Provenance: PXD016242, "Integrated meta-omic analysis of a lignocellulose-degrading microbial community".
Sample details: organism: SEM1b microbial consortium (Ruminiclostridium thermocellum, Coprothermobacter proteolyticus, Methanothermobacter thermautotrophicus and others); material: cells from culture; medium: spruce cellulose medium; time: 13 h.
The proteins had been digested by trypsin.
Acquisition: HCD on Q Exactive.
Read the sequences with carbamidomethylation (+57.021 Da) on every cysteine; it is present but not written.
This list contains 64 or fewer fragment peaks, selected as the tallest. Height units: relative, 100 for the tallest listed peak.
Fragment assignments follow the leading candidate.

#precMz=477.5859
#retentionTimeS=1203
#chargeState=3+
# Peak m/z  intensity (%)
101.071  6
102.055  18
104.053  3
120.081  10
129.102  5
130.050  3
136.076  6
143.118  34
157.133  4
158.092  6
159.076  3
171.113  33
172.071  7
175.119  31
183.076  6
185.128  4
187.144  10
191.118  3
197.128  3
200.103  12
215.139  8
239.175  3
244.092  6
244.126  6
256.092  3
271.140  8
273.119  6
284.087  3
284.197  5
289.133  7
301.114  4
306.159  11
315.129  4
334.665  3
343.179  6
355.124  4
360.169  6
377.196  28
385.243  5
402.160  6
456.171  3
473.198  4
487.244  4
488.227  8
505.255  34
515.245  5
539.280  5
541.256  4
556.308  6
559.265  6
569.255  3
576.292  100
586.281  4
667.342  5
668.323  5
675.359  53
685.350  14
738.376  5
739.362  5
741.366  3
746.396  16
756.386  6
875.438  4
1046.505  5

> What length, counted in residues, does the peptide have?
It contains 14 residues.

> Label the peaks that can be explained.
immonium Q at 101.07, immonium E at 102.06, immonium M at 104.05, a2 at 143.12, int. AL-28 at 157.13, y1-17 at 158.09, int. TG at 159.08, b2 at 171.11, int. GN at 172.07, y1 at 175.12, int. AL at 185.13, int. LT-28 at 187.14, int. LT-18 at 197.13, int. AQ at 200.10, int. LT at 215.14, int. NE at 244.09, int. AQA at 271.14, int. TGN at 273.12, b3 at 284.20, y2-17 at 289.13, int. GNE at 301.11, y2 at 306.16, int. NEA at 315.13, y3-17 at 360.17, y3 at 377.20, b4 at 385.24, int. TGNE at 402.16, y4-18 at 487.24, y4-17 at 488.23, y4 at 505.26, y10-17^2 at 515.25, b6-17 at 539.28, b6 at 556.31, y5-17 at 559.27, y5 at 576.29, b7-18 at 667.34, b7-17 at 668.32, y6 at 675.36, b7 at 685.35, b8-18 at 738.38, b8-17 at 739.36, y7 at 746.40, b8 at 756.39, y8 at 875.44, y10 at 1046.51

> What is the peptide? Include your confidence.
{"VALTGNEAVAQAMR": 0.99}

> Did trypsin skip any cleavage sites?
No site was missed.

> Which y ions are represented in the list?
y1, y2, y3, y4, y5, y6, y7, y8 and y10.